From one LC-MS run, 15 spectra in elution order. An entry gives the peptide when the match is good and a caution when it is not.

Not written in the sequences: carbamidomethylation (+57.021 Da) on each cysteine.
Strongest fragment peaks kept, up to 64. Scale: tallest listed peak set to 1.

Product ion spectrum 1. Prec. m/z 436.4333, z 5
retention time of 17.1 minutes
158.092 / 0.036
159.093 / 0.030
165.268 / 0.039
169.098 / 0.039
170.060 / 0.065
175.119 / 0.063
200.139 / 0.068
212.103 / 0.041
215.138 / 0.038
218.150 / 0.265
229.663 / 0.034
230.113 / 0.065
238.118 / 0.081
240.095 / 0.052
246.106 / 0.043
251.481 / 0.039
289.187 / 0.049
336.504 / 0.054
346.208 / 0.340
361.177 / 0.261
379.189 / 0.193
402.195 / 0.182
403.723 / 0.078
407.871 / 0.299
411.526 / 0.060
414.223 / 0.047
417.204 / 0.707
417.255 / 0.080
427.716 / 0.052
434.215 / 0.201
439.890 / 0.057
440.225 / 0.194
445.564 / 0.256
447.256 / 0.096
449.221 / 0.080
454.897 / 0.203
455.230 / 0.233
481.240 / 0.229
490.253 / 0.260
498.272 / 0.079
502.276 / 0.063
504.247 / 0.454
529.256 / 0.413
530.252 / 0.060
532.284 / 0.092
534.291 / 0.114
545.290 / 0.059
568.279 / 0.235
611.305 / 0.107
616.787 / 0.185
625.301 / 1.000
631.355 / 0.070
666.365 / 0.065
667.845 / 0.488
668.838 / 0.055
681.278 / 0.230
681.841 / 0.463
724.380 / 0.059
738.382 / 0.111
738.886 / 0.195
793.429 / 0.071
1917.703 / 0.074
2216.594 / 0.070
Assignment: AWRDGRGAHQNIIPASTGAAK via the M+1 peak (99%)
Fragment matches:
218.15,y2
289.19,y3
346.21,y4
447.26,y5
534.29,y6
414.22,b3
529.26,b4
504.25,b9^2
336.50,b9^3
568.28,b10^2
379.19,b10^3
625.30,b11^2
417.20,b11^3
681.84,b12^2
454.90,b12^3
738.38,b13^2
200.14,y2-H2O
616.79,b11-NH3^2
169.10,internal PA
212.10,internal TGA-H2O
230.11,internal TGA
159.09,W immonium
455.23,b12^3 13C
738.89,b13^2 13C

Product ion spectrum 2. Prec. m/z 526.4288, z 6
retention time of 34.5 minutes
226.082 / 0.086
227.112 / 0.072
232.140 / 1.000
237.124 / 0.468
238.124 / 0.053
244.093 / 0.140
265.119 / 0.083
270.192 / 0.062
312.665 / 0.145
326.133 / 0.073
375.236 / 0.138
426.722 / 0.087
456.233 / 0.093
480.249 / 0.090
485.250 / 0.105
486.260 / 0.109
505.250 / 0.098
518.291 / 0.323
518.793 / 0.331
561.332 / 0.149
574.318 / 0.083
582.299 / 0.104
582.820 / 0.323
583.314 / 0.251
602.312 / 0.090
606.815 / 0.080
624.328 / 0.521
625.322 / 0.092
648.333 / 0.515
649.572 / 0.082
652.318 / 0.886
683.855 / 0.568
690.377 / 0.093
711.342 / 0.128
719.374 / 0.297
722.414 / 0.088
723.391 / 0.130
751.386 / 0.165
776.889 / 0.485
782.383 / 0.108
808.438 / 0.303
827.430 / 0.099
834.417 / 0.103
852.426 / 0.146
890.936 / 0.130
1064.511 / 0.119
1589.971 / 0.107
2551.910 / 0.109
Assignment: SRGFGFVTYSGVNEVDAAMEARPHKVDGR via the M+1 peak (90%)
Fragment matches:
232.14,y2
808.44,y7
518.29,y9^2
582.82,y10^2
648.33,y11^2
683.86,y12^2
456.23,y12^3
719.37,y13^2
776.89,y14^2
890.94,y16^2
834.42,y23^3
505.25,b5
652.32,b6
751.39,b7
852.43,b8
426.72,b8^2
782.38,b22^3
227.11,b2-NH3
723.39,a7
226.08,internal NE-H2O
237.12,internal TY-CO
244.09,internal NE
265.12,internal TY
518.79,y9^2 13C

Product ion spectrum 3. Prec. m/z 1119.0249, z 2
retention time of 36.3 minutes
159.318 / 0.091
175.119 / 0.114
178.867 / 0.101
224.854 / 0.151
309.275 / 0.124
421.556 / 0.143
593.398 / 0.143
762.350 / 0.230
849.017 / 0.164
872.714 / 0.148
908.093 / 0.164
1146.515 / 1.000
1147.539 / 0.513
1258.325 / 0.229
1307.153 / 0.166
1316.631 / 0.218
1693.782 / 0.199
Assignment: RSVGGSGGGGFGLGGGGGVSSYSYR via the M+2 peak (60%)
Fragment matches:
175.12,y1
762.35,y6
1146.52,y12
1316.63,y14

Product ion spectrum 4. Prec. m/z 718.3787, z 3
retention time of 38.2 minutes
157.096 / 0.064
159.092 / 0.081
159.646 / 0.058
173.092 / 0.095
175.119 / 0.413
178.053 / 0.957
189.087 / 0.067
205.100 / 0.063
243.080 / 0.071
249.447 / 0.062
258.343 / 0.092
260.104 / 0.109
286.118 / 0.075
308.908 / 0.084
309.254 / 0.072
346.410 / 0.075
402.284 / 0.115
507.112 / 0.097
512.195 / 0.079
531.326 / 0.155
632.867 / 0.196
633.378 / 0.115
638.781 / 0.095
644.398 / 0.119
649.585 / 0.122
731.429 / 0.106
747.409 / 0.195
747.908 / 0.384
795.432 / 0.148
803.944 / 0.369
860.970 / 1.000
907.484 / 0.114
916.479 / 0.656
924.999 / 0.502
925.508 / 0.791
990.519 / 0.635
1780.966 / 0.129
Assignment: ATMQNLNDRLSTYLEKVR via the M+1 peak (99%)
Fragment matches:
175.12,y1
402.28,y3
531.33,y4
644.40,y5
632.87,y10^2
747.41,y12^2
803.94,y13^2
860.97,y14^2
925.00,y15^2
990.52,y16^2
173.09,b2
795.43,y13-NH3^2
916.48,y15-NH3^2
286.12,b3-H2O
189.09,internal ST
260.10,internal MQ
747.91,y12^2 13C
925.51,y15^2 13C

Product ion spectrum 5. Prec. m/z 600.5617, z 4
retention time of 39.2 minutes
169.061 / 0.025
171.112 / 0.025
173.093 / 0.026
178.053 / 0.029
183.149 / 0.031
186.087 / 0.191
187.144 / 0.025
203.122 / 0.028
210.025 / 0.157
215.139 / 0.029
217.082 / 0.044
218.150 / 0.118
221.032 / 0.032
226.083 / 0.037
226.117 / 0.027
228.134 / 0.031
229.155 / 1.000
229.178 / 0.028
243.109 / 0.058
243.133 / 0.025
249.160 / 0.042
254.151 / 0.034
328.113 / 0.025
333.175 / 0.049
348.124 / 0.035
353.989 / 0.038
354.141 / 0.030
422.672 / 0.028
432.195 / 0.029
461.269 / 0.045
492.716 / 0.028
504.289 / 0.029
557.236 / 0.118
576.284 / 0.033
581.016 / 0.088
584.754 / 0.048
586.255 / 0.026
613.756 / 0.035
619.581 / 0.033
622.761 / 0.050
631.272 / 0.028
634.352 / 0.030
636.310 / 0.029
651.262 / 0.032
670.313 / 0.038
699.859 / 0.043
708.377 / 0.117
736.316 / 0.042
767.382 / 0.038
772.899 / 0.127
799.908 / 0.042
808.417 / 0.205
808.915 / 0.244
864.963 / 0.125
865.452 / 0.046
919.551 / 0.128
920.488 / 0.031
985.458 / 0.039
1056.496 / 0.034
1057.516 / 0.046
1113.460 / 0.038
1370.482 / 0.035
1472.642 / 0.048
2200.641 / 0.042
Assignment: ANLENQIAEAEERGEIAVKDAK via the M+1 peak (90%)
Fragment matches:
218.15,y2
333.18,y3
461.27,y4
708.38,y13^2
772.90,y14^2
808.42,y15^2
864.96,y16^2
186.09,b2
670.31,b6
699.86,y13-NH3^2
799.91,y15-NH3^2
169.06,b2-NH3
808.92,y15^2 13C

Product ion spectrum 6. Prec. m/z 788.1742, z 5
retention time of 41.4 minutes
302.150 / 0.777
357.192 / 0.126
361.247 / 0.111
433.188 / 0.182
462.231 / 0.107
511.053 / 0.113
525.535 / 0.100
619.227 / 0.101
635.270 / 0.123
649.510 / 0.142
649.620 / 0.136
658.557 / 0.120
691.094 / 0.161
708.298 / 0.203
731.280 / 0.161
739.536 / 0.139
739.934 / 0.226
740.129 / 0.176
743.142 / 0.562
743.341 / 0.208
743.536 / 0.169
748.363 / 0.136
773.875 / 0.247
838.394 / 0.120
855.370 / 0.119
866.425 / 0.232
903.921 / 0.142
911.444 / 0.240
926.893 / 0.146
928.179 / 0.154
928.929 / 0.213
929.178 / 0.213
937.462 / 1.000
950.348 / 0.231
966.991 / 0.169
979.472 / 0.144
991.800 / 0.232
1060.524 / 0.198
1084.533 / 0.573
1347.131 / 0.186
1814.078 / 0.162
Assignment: IIPGFMCQGGDFTNHNGTGGKSIYGNKFADENFTLK via the M+1 peak (30%) / IIPGFMCQGGDFTNHN[Deamidated]GTGGKSIYGNKFADENFTLK (20%)
The extra dalton could be deamidation or an isotope peak.
Fragment matches (best match):
361.25,y3
866.43,y7
937.46,y8
1084.53,y9
773.88,y13^2
302.15,internal PGF
433.19,internal PGFM
462.23,internal KFAD

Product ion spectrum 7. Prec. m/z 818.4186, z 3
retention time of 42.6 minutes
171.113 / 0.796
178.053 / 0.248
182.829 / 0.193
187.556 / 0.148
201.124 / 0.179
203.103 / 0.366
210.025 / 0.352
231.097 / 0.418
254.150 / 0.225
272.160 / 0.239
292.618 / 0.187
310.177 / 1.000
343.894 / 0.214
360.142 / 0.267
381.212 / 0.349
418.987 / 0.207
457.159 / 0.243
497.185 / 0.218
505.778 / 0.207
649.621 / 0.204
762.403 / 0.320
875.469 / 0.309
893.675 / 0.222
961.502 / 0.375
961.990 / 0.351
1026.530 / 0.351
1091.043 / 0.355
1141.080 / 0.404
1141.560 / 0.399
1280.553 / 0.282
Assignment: AVTEEGTQLSNEERN[Deamidated]LLSVAYK via the M+1 peak (35%) / AVTEEGTQLSNEERNLLSVAYK via the M+2 peak (25%) / AVTEEGTQLSN[Deamidated]EERNLLSVAYK via the M+1 peak (20%) / AVTEEGTQ[Deamidated]LSNEERNLLSVAYK via the M+1 peak (5%)
The extra dalton could be deamidation or an isotope peak.
Fragment matches (best match):
310.18,y2
381.21,y3
961.99,y17^2
1026.53,y18^2
1091.04,y19^2
1141.56,y20^2
171.11,b2
272.16,b3
254.15,b3-H2O
201.12,internal VT
203.10,internal TE-CO
231.10,internal TE
360.14,internal TEE

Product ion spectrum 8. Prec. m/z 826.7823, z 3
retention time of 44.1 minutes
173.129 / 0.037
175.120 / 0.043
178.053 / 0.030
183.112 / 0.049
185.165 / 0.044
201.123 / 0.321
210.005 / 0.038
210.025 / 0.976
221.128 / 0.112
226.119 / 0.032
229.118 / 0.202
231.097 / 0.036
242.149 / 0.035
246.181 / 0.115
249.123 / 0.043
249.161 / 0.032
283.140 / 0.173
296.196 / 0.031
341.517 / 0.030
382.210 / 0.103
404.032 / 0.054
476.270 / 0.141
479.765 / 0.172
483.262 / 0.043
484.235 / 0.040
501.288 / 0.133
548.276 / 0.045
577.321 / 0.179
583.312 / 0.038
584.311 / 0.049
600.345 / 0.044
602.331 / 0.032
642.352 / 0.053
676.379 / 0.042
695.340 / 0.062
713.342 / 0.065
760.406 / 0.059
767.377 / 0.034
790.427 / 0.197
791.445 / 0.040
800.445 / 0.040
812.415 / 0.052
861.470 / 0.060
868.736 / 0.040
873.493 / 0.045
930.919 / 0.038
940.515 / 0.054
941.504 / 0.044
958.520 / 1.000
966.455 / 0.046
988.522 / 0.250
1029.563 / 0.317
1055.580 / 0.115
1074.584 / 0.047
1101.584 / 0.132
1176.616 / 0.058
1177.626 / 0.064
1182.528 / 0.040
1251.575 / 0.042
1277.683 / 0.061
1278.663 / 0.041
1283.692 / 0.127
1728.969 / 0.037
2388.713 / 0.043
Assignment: VETGTLKAGMIVTFAPANVTTEVK via the M+1 peak (99%)
Fragment matches:
246.18,y2
476.27,y4
577.32,y5
676.38,y6
790.43,y7
861.47,y8
958.52,y9
479.77,y9^2
1029.56,y10
1176.62,y11
1277.68,y12
1074.58,y21^2
229.12,b2
800.45,b8
988.52,b10
1101.58,b11
760.41,b15^2
940.52,y9-H2O
941.50,y9-NH3
583.31,b6-H2O
1283.69,b13-H2O
642.35,b13-H2O^2
201.12,a2
221.13,internal TF-CO
231.10,internal ET
249.12,internal TF
283.14,internal PAN
382.21,internal PANV
584.31,b6-H2O 13C
1177.63,y11 13C

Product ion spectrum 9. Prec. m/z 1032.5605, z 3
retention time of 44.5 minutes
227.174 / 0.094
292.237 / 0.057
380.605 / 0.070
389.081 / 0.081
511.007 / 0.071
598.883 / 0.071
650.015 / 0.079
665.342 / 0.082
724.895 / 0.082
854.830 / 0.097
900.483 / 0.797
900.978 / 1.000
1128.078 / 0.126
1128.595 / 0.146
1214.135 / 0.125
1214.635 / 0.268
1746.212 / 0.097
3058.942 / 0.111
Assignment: LLEAQIATGGIIDPVYSHRVPVEVAYQR via the M+1 peak (45%) / LLEAQIATGGIIDPVYSHRVPVEVAYQ[Deamidated]R (15%)
The extra dalton could be deamidation or an isotope peak.
Fragment matches (best match):
900.48,y15^2
1128.08,y20^2
1214.14,y22^2
227.17,b2
900.98,y15^2 13C
1214.64,y22^2 13C

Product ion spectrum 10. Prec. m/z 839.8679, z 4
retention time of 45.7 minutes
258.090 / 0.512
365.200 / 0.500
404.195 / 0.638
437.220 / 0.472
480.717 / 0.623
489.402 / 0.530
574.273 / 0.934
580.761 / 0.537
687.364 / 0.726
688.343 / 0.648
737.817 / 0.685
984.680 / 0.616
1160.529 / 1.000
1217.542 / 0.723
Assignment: IIPGSMKDNFWEMGDTGPCGPCSEIHFDR via the M+3 peak (55%)
Fragment matches:
437.22,y3
574.27,y4
687.36,y5
1160.53,y9
580.76,y9^2
1217.54,y10
737.82,y12^2
258.09,internal PC
404.20,internal GSMK

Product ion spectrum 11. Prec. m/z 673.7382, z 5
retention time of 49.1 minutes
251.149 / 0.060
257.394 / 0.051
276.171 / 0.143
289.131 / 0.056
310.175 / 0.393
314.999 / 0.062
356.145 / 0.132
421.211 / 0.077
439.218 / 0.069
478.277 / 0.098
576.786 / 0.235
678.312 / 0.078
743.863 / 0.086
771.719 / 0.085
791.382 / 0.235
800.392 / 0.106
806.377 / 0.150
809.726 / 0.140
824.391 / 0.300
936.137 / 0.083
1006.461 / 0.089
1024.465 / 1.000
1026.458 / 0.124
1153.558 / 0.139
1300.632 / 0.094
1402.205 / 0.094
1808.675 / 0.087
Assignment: NIIHGSDSLDSANKEIALWFKPEEMVEYK via the M+1 peak (90%)
Fragment matches:
310.18,y2
439.22,y3
1024.47,y8
576.79,y9^2
809.73,y20^3
478.28,b4
824.39,b8
791.38,b15^2
421.21,y3-H2O
1006.46,y8-H2O
806.38,b8-H2O
251.15,internal IH
276.17,internal FK
356.15,internal PEE

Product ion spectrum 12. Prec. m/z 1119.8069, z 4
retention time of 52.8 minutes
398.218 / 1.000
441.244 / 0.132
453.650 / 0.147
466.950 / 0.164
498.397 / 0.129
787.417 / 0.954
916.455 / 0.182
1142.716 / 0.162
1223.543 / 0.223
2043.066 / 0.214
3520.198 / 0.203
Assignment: IHFPLATYAPVISAEKAYHEQLSVADITN[Deamidated]ACFEPANQMVK via the M+1 peak (35%) / IHFPLATYAPVISAEKAYHEQLSVADITNACFEPANQMVK via the M+2 peak (15%) / IHFPLATYAPVISAEKAYHEQ[Deamidated]LSVADITNACFEPANQMVK via the M+1 peak (10%)
The extra dalton could be deamidation or an isotope peak.
Fragment matches (best match):
787.42,y7
916.46,y8
1223.54,y10
398.22,b3

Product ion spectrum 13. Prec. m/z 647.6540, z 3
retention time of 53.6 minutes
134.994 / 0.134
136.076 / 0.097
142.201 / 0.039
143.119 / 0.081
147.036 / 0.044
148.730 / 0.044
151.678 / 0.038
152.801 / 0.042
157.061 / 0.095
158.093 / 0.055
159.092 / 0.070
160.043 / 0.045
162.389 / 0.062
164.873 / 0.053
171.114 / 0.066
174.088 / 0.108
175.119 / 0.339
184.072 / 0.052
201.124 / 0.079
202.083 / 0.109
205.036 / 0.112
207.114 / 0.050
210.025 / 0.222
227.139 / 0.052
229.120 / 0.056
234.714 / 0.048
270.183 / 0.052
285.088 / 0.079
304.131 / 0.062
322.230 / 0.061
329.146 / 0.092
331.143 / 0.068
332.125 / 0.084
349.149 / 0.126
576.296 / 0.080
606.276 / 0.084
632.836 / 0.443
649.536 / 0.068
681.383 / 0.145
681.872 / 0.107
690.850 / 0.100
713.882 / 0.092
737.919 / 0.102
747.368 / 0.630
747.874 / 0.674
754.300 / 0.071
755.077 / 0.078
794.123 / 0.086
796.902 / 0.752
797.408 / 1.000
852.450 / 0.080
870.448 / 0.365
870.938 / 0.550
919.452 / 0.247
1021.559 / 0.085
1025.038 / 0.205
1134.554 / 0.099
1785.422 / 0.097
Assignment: NSFVNDIFERIAGESSR (99%)
Fragment matches:
175.12,y1
606.28,y6
576.30,y10^2
632.84,y11^2
747.37,y13^2
870.45,y15^2
202.08,b2
349.15,b3
796.90,b14^2
158.09,y1-NH3
1134.55,y10-NH3
184.07,b2-H2O
331.14,b3-H2O
332.13,b3-NH3
174.09,a2
329.15,internal VND
747.87,y13^2 13C
797.41,b14^2 13C

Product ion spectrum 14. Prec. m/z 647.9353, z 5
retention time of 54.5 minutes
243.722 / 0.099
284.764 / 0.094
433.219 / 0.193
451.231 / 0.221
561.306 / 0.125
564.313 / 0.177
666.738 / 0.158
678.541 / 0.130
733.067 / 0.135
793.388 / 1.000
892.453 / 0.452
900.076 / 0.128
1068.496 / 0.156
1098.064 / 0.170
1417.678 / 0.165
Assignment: VLKQVHPDTGISSKAMGIMNSFVNDIFER via the M+2 peak (60%)
Fragment matches:
451.23,y3
564.31,y4
793.39,y6
892.45,y7
1098.06,b21^2
433.22,y3-H2O

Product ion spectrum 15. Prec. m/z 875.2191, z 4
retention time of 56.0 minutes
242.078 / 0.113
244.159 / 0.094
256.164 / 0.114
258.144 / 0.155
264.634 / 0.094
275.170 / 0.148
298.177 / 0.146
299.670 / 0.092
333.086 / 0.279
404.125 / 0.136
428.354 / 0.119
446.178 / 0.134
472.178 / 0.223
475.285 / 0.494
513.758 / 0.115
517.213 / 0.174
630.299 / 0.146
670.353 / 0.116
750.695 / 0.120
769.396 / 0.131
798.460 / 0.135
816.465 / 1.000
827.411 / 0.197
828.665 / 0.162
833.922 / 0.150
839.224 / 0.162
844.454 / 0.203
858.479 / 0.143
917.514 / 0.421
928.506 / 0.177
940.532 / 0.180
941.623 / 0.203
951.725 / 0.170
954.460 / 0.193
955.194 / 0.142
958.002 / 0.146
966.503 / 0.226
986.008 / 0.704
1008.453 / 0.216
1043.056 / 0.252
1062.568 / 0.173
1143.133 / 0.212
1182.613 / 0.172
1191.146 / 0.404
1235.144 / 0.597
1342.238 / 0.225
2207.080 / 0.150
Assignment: ALAGCDLLTISPSLLGELSKDHSTVTPMLTVQK via the M+2 peak (60%)
Fragment matches:
275.17,y2
475.29,y4
816.47,y7
917.51,y8
986.01,y18^2
1191.15,y22^2
256.16,b3
258.14,y2-NH3
798.46,y7-H2O
1182.61,y22-NH3^2
298.18,internal ISP
333.09,internal GCD
404.13,internal AGCD
670.35,internal PMLTVQ

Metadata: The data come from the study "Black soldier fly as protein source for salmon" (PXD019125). The origin of the sample is Salmo salar. The study tested how diets with graded levels of black soldier fly larvae meal or paste, replacing part of the protein of a fishmeal and plant protein control diet, affect gut health, immune response and the skin mucus proteome of pre-smolt Atlantic salmon. Seven diets (two controls, three larvae meal levels, two larvae paste levels) were fed to triplicate tanks for seven weeks, and skin mucus from three fish per diet was analysed by label-free proteomics. Sample conditions: material: skin mucus; time: 7 weeks of feeding. The protease used was trypsin. The measurements used Q Exactive as the mass spectrometer and HCD for fragmentation.